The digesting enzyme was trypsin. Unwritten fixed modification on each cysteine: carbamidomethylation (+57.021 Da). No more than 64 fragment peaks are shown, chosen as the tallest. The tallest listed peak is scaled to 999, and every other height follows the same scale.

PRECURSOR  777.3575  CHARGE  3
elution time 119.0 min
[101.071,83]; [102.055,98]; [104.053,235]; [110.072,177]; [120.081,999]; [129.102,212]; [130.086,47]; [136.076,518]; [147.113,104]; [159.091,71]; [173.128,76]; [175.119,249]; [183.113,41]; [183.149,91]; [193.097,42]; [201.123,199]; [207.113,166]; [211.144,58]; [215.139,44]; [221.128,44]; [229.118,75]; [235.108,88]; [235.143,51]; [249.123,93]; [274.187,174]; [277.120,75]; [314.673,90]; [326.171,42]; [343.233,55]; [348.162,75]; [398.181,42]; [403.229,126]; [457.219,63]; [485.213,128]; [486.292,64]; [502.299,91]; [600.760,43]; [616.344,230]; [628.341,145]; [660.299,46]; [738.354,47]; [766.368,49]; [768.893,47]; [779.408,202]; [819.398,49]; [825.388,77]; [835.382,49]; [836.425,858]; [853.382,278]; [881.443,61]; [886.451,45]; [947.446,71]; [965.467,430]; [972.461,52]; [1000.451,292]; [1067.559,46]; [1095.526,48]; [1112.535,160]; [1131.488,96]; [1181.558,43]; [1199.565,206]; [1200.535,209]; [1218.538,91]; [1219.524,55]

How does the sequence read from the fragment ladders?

Given a precursor m/z of 777.3575 and a charge of 3+, the neutral mass equals 2329.051 Da.

y series, C-terminal residue first, counted from water plus a proton (19.018):
y1 175.119: +156.101 = R
y2 274.187: +99.068 = V
y3 403.229: +129.042 = E
y4 502.299: +99.070 = V
y5 616.344: +114.045 = N
y6 779.408: +163.064 = Y
y7 836.425: +57.017 = G
y8 965.467: +129.042 = E
y9 1112.535: +147.068 = F
y10 1199.565: +87.030 = S
Step from the last y ion to MH+: 1130.49 = a gap of unknown composition

Beginning at a proton (1.007), read the b ions from the N-terminus:
b? 485.213: +484.206 = a gap of unknown composition
b? 853.382: +368.169 = a gap of unknown composition
b? 1000.451: +147.069 = F
b? 1131.488: +131.037 = M

Partial sequence: {484.206}{368.169}FMSFEGYNVEVR.

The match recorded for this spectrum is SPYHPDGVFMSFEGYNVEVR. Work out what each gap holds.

SPYH accounts for the 484.206 gap (calc. 484.207).
PDGV accounts for the 368.169 gap (calc. 368.170).
Its calculated mass is 2329.047 Da, and the precursor gives 2329.051.

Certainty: 99%
Peak assignments: {"102.055": "immonium E", "104.053": "immonium M", "110.072": "immonium H", "120.081": "immonium F", "136.076": "immonium Y", "175.119": "y1", "201.123": "int. VE-CO", "207.113": "int. SF-CO", "229.118": "int. VE", "235.108": "int. SF", "249.123": "int. FE-CO", "274.187": "y2", "277.120": "int. FE", "398.181": "int. PYH", "403.229": "y3", "457.219": "a4", "485.213": "b4", "502.299": "y4", "600.760": "b11-H2O++", "616.344": "y5", "779.408": "y6", "819.398": "y7-NH3", "825.388": "a8", "836.425": "y7", "853.382": "b8", "965.467": "y8", "972.461": "a9", "1000.451": "b9", "1112.535": "y9", "1131.488": "b10", "1181.558": "y10-H2O", "1199.565": "y10"}